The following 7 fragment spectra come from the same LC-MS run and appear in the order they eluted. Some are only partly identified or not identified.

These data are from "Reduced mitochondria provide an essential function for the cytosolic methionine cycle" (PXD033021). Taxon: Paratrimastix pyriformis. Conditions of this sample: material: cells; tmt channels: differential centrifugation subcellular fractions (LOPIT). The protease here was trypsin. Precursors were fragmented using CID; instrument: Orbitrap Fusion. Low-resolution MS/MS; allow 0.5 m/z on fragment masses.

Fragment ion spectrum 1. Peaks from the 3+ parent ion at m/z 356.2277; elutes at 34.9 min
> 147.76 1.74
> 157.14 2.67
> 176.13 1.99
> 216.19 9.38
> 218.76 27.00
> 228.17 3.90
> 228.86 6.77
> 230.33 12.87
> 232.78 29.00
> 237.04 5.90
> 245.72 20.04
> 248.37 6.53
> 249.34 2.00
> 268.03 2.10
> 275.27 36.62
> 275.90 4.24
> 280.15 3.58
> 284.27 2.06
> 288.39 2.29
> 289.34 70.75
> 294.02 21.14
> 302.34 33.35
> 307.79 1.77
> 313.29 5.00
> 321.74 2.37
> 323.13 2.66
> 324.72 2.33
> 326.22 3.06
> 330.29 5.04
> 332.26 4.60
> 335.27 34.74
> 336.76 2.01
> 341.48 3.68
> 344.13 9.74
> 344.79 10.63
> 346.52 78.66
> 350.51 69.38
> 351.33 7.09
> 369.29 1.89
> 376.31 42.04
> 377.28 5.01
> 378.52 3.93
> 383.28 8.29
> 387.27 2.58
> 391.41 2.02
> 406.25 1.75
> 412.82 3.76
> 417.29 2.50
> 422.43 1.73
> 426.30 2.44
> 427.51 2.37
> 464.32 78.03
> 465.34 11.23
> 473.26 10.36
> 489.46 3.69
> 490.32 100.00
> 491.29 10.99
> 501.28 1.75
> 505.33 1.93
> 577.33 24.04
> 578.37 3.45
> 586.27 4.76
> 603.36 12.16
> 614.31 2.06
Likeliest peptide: RHGLLNK[+229.1629]
Est. probability: 95%
PTMs: a TMT 6/10/11-plex tag on K7; Formula: C44[13C]4H84N15[15N]O11; Calculated monoisotopic mass: 1065.6610 Da; Cleavages seen: 4 of 6; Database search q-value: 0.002; Organism: Paratrimastix pyriformis
Annotated peaks: 232.78 b4^2; 245.72 y2^2; 289.34 b5^2; 294.02 b2; 302.34 y3^2; 346.52 b6^2; 350.51 prec-H2O^3; 376.31 y1; 377.28 y1 isotope; 387.27 y5^2; 464.32 b4; 465.34 b4 isotope; 473.26 y2-NH3; 490.32 y2; 491.29 y2 isotope; 577.33 b5; 578.37 b5 isotope; 603.36 y3

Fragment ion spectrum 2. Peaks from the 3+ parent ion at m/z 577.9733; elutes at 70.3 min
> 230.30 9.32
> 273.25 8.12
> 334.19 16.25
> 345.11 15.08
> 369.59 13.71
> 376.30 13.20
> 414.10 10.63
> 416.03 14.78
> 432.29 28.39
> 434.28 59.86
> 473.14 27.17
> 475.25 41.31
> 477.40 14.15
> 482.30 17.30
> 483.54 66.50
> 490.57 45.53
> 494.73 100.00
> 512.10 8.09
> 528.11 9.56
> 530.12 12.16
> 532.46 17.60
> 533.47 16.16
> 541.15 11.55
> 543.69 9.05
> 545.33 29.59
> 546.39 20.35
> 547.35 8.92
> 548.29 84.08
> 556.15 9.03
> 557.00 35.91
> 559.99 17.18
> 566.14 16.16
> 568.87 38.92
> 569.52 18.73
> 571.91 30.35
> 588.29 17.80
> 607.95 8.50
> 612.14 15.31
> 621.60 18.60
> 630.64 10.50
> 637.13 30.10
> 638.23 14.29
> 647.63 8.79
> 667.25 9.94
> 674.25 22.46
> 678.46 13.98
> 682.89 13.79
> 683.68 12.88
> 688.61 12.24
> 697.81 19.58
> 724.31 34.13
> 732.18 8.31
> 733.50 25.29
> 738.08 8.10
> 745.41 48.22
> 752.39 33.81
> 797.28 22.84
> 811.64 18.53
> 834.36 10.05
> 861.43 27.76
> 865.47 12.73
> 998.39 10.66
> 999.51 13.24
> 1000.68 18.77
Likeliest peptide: [+229.1629]-GAN[+0.9840]GHAEIDFNK[+229.1629]
Est. probability: 95%
PTMs: a TMT 6/10/11-plex tag on the N-terminus, deamidation on N3 and a TMT 6/10/11-plex tag on K12; Formula: C70[13C]8H120N18[15N]2O24; Calculated monoisotopic mass: 1730.8993 Da; Cleavages seen: 8 of 11; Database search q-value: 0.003
Annotated peaks: 334.19 b5^2; 369.59 b6^2; 376.30 y1; 434.28 b7^2; 473.14 b3; 490.57 b8^2 or y2; 530.12 b4; 548.29 b9^2; 571.91 prec-H2O^3; 630.64 y9^2; 637.13 y3; 638.23 y3 isotope; 667.25 b5; 752.39 y4; 865.47 y5

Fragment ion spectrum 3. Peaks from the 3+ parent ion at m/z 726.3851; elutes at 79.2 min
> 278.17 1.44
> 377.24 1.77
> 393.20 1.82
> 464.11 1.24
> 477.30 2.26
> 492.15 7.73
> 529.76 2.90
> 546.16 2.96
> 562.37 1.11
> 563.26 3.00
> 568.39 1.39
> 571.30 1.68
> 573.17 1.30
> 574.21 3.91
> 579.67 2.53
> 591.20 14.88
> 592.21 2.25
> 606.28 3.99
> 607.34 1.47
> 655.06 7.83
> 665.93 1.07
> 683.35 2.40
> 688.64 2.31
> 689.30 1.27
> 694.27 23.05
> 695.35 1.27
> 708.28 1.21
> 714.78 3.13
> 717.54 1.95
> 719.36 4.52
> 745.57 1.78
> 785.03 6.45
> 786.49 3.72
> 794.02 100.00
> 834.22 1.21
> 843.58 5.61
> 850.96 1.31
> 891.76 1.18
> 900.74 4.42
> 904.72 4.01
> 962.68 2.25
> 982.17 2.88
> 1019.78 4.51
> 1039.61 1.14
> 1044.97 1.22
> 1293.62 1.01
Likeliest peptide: VDYNVPLK[+229.1629]DGQIESNTR
Est. probability: 99%
PTMs: a TMT 6/10/11-plex tag on K8; Formula: C91[13C]4H154N25[15N]O32; Calculated monoisotopic mass: 2176.1327 Da; Cleavages seen: 8 of 16; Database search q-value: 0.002; Organism: Paratrimastix pyriformis
Annotated peaks: 477.30 y4; 492.15 b4; 529.76 y12^3; 563.26 a5; 574.21 b5-NH3; 591.20 b5; 592.21 b5 isotope; 606.28 y5; 607.34 y5 isotope; 719.36 y6; 785.03 y12-H2O^2; 786.49 b12^2; 794.02 y12^2; 843.58 y13^2; 900.74 y14^2; 904.72 y8; 982.17 y15^2

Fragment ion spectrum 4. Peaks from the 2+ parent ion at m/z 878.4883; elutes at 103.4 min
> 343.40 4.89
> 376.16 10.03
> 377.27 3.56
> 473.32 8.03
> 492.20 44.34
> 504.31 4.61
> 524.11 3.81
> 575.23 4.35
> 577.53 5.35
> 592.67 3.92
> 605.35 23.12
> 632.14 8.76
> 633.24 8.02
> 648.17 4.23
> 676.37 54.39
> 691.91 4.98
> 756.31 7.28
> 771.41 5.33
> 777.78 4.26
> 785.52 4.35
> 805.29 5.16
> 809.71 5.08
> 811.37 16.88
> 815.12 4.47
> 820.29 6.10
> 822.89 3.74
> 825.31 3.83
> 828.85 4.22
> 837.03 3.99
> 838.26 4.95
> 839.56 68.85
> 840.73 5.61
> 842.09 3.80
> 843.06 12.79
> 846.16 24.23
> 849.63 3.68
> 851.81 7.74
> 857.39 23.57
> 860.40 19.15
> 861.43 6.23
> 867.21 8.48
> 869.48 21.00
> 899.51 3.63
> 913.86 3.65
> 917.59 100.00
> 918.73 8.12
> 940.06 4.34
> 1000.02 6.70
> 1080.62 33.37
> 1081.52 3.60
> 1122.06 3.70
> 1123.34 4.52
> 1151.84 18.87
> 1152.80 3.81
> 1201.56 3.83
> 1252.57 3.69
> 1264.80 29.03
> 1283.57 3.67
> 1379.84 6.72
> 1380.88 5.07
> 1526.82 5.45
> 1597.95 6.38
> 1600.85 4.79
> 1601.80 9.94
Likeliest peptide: [+229.1629]-FN[+0.9840]IAYPSTGAQK[+229.1629]
Est. probability: 99%
PTMs: a TMT 6/10/11-plex tag on the N-terminus, deamidation on N2 and a TMT 6/10/11-plex tag on K12; Formula: C75[13C]8H128N16[15N]2O23; Calculated monoisotopic mass: 1754.9609 Da; Cleavages seen: 9 of 11; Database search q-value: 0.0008; Organism: Paratrimastix pyriformis
Annotated peaks: 376.16 y1; 492.20 b2; 504.31 y2; 575.23 y3; 577.53 a3; 605.35 b3; 632.14 y4; 676.37 b4; 811.37 a5; 839.56 b5; 840.73 b5 isotope; 869.48 prec-H2O^2; 899.51 y7-H2O; 917.59 y7; 918.73 y7 isotope; 1080.62 y8; 1081.52 y8 isotope; 1151.84 y9; 1152.80 y9 isotope; 1252.57 b10; 1264.80 y10; 1379.84 y11

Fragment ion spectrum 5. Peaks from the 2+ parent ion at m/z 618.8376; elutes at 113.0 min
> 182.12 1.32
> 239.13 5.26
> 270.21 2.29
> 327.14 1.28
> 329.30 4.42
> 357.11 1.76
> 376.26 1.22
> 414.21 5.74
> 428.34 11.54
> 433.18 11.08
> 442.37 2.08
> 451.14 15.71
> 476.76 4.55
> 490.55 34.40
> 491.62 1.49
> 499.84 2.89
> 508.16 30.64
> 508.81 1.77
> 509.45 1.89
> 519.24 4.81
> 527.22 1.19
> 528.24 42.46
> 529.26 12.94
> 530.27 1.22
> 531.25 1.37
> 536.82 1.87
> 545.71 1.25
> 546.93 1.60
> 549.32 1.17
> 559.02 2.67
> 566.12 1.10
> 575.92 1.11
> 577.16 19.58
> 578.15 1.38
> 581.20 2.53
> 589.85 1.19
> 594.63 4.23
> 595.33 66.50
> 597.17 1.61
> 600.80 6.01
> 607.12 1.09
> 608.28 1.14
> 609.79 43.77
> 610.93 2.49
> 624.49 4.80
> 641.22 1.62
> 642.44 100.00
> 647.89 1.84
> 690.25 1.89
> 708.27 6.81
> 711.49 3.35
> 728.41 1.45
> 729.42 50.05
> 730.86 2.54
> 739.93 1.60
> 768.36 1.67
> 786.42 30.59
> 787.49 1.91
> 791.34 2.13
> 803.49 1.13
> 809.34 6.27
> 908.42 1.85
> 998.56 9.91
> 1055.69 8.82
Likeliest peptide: [+229.1629]-VVTISGPDGY
Est. probability: 99%
PTMs: a TMT 6/10/11-plex tag on the N-terminus; Formula: C53[13C]4H90N11[15N]O18; Calculated monoisotopic mass: 1235.6601 Da; Cleavages seen: 8 of 9; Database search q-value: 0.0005
Annotated peaks: 239.13 y2; 329.30 b1; 428.34 b2; 433.18 y4-H2O; 451.14 y4; 508.16 y5; 577.16 y6-H2O; 578.15 y6-H2O isotope; 595.33 y6; 609.79 prec-H2O^2; 624.49 b4-H2O; 642.44 b4; 708.27 y7; 711.49 b5-H2O; 729.42 b5; 786.42 b6; 787.49 b6 isotope; 791.34 y8-H2O; 809.34 y8; 998.56 b8; 1055.69 b9

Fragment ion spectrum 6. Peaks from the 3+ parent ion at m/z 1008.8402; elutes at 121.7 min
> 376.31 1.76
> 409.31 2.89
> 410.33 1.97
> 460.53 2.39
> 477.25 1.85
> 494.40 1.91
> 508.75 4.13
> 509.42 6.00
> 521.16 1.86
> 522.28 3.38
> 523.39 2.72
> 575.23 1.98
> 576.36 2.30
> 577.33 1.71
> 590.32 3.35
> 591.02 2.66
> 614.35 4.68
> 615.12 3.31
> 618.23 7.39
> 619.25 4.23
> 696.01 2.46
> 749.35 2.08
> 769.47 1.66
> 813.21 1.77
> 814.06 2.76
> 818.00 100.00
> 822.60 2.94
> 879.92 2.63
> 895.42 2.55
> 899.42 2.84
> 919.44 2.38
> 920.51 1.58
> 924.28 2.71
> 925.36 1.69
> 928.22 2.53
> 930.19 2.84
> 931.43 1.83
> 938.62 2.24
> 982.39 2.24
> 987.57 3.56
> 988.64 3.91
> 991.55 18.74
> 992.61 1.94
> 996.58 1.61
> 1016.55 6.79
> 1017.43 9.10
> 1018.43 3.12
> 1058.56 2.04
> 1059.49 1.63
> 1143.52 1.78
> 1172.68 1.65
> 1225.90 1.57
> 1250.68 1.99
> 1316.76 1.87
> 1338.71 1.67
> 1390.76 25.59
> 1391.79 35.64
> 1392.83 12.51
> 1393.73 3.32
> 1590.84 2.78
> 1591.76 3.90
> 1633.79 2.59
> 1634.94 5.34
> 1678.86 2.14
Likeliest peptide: [+229.1629]-FPTPAGQNQGYPPPYYPPPPPAPGMR picked at isotope +1
Est. probability: 80%
Not ruled out: [+229.1629]-FPTPAGQN[+0.9840]QGYPPPYYPPPPPAPGMR, probability 5%
Organism: Paratrimastix pyriformis
Annotated peaks, taking the likeliest candidate: 508.75 y10^2; 590.32 y11^2; 822.60 y8; 919.44 y9; 920.51 y9 isotope; 991.55 y18^2; 1016.55 y10; 1390.76 b11; 1633.79 y15

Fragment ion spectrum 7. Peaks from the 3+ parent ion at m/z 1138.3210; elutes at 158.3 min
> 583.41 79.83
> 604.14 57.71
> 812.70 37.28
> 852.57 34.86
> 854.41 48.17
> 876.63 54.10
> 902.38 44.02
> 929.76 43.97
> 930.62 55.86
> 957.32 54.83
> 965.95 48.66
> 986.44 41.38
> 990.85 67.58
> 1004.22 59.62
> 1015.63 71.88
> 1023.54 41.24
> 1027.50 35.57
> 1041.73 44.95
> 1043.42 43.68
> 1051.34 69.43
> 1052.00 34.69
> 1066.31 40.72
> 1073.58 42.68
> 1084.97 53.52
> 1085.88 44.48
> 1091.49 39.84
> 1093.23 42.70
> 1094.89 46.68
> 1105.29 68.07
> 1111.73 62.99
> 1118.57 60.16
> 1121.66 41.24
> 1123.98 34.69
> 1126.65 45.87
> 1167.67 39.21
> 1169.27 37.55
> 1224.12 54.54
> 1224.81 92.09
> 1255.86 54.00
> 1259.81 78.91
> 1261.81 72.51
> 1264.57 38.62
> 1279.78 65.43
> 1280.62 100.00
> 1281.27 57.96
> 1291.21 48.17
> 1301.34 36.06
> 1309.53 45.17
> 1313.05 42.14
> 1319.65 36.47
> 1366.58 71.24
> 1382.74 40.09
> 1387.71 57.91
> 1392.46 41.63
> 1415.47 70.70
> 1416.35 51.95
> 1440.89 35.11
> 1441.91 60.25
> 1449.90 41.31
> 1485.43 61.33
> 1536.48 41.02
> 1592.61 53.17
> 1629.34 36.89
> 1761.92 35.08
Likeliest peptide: [+229.1629]-TLC[+57.0215]NLALNEENK[+229.1629]LEFAQLGIVPVLVR picked at isotope +1
Est. probability: 99%
PTMs: a TMT 6/10/11-plex tag on the N-terminus, carbamidomethylation on C3 and a TMT 6/10/11-plex tag on K12; Formula: C148[13C]8H261N37[15N]2O43S; Calculated monoisotopic mass: 3410.9365 Da; Cleavages seen: 10 of 25; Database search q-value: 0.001; Organism: Paratrimastix pyriformis
Annotated peaks: 583.41 y5; 852.57 y8; 902.38 b6; 986.44 b13^2; 1015.63 b7; 1051.34 b14^2; 1224.12 b17^2; 1255.86 y20^2; 1280.62 b18^2; 1291.21 y21^2; 1309.53 b19^2; 1387.71 b10; 1415.47 b21^2; 1440.89 y13